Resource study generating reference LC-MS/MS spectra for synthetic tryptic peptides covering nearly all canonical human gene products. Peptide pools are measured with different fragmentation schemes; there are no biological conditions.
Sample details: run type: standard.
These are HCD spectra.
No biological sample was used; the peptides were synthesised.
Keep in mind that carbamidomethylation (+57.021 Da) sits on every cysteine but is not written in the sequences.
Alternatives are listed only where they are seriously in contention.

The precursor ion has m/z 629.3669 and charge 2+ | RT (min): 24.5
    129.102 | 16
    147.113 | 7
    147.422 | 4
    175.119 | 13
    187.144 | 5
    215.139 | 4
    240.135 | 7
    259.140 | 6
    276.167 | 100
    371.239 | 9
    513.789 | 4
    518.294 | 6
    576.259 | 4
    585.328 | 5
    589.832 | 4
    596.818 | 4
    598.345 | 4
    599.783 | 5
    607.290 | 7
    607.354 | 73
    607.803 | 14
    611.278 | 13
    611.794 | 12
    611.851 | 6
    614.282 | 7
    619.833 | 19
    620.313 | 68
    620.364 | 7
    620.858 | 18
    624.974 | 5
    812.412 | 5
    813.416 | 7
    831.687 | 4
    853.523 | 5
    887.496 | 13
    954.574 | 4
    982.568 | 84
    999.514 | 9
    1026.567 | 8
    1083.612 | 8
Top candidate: TIRQQILETR
Estimated probability: 99%
Elemental formula: C53H96N18O17
Calculated mass: 1256.7201 Da
Mass error: -0.7 ppm
Bond coverage: 6 of 9
Order not fixed by the main ion series: T1-I2, Q4-I6
Labelled peaks: y1 = 175.119, y2 = 276.167, y4 = 518.294, y7 = 887.496, b2 = 215.139, b3 = 371.239, b7 = 853.523, b8 = 982.568, b9 = 1083.612, y2-NH3 = 259.140, y8-NH3 = 1026.567, y8-NH3 2+ = 513.789, a2 = 187.144, a8 = 954.574, precursor-H2O 2+ = 620.364, precursor-NH3 2+ = 620.858